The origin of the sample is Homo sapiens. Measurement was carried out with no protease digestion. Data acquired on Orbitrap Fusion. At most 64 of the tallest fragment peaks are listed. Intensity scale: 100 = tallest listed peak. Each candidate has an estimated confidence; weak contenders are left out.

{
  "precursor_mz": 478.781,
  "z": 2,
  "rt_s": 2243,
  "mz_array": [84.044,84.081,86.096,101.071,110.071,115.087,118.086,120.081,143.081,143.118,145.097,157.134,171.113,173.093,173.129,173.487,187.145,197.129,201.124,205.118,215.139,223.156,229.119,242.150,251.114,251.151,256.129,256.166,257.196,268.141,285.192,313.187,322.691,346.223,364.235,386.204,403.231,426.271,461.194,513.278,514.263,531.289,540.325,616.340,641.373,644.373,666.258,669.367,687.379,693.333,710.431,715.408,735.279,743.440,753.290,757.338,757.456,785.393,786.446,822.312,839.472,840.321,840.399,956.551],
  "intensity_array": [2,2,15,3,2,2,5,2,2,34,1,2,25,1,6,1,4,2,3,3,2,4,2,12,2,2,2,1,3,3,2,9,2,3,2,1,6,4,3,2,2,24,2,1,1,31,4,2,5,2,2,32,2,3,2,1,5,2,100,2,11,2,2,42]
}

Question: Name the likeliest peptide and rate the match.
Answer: AVAAIQREV, very strong

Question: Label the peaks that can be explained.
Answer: imm. E-H2O = 84.044, imm. L/I = 86.096, imm. Q = 101.071, internal AA-CO = 115.087, y1+ = 118.086, internal AA = 143.081, a2+ = 143.118, b2+ = 171.113, y2-H2O+ = 229.119, b3+ = 242.150, internal AAI = 256.166, a4+ = 285.192, b4+ = 313.187, y5++ = 322.691, y3-NH3+ = 386.204, y3+ = 403.231, b5+ = 426.271, y4-H2O+ = 513.278, y4-NH3+ = 514.263, y4+ = 531.289, y5+ = 644.373, b7+ = 710.431, y6+ = 715.408, y7+ = 786.446, b8+ = 839.472, p+ = 956.551